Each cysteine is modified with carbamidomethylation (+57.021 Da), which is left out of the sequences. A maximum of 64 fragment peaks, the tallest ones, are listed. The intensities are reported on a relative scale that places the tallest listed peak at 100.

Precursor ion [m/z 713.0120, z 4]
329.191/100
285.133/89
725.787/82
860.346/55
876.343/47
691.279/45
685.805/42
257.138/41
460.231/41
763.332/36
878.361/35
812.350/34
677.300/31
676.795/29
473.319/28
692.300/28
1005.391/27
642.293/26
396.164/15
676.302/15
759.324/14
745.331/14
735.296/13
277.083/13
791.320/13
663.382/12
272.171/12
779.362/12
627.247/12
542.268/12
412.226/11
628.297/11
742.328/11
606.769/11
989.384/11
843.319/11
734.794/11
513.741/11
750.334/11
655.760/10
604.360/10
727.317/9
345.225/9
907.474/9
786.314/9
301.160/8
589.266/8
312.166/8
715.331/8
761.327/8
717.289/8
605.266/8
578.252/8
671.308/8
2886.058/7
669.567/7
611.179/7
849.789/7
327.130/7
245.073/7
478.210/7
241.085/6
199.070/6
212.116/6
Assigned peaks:
- y3+, 329.191
- b2+, 285.133
- b14-H2O++, 725.787
- y8-H3PO4+, 860.346
- b13++, 691.279
- b14-H3PO4++, 685.805
- a2+, 257.138
- y4+, 460.231
- b13-H3PO4++, 642.293
- b3-H2O+, 396.164
- y6+, 676.302
- b15-H3PO4++, 759.324
- y7-H3PO4+, 745.331
- b14++ iso1, 735.296
- M[+15.9949]E internal, 277.083
- y2+, 272.171
- b11++, 627.247
- b12-H3PO4++, 606.769
- y9-H3PO4+, 989.384
- b14++, 734.794
- b10-H3PO4++, 513.741
- b12++, 655.760
- y5+, 589.266
- y3-NH3+, 312.166
- b11-H3PO4++, 578.252
- b18+++, 669.567
- ED internal, 245.073
Ranking:
1. HFES[+79.9663]TGRASAEGASM[+15.9949]M[+15.9949]EDS[+79.9663]SEMGPR, low, 45%
2. HFESTGRAS[+79.9663]AEGASM[+15.9949]M[+15.9949]EDS[+79.9663]SEMGPR, low, 40%
3. HFEST[+79.9663]GRASAEGASM[+15.9949]M[+15.9949]EDS[+79.9663]SEMGPR, very low, 15%
Too few site-determining ions to place the modification firmly.
Measured neutral mass: 2848.019 Da

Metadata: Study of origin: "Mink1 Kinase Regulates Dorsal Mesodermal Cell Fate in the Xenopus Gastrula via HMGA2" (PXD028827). The sample was sourced from Xenopus tropicalis. Sample details: material: whole embryo lysate, soluble fraction; genotype: mink1 crispant; treatment: Cas9 with mink1 sgRNA injection; time: stage 12. Run on LTQ Orbitrap Elite.